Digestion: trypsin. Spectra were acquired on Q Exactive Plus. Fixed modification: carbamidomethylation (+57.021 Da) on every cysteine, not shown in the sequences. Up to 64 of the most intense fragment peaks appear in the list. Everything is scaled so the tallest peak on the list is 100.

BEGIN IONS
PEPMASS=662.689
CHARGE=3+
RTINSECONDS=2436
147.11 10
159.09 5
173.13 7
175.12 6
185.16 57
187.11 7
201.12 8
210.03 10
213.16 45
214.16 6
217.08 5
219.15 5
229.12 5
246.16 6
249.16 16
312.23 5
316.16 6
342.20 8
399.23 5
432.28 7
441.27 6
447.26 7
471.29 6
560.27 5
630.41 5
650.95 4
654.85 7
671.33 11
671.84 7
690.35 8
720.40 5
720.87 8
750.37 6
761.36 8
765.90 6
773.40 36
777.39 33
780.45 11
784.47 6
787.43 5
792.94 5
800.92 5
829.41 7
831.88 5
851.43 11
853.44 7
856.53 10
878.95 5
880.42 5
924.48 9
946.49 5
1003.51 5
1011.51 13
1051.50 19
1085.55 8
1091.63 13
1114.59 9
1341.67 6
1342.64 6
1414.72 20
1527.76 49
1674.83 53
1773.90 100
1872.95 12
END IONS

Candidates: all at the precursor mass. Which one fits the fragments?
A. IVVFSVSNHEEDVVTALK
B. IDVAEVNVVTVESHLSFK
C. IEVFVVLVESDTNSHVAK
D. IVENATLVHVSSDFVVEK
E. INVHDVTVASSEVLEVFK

Answer: A (IVVFSVSNHEEDVVTALK).

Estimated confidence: firm, 99%
Matched peaks: 147.11 = y(1), 432.28 = y(4), 630.41 = y(6), 1341.67 = y(12), 671.33 = y(12)++, 720.87 = y(13)++, 1527.76 = y(14), 1674.83 = y(15), 1773.90 = y(16), 1872.95 = y(17), 213.16 = b(2), 312.23 = b(3), 829.41 = y(15)-NH3++, 878.95 = y(16)-NH3++, 185.16 = a(2), 173.13 = int VT-CO, 187.11 = int SV, 201.12 = int VT